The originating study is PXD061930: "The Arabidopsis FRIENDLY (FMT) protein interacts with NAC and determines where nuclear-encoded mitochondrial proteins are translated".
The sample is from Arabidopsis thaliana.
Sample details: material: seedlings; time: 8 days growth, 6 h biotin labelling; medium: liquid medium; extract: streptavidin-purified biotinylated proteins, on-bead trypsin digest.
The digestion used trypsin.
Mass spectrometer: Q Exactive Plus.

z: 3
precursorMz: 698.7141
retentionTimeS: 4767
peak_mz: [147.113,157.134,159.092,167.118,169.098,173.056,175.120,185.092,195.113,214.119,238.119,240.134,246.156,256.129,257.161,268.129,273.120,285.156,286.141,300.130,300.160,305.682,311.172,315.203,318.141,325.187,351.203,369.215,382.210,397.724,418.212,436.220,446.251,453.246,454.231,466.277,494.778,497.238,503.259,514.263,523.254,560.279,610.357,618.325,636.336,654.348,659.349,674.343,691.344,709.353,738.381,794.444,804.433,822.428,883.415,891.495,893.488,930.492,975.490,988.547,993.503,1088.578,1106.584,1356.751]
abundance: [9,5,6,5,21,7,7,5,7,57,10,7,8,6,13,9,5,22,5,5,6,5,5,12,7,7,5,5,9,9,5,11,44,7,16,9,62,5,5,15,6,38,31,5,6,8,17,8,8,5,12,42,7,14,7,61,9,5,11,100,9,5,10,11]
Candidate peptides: none found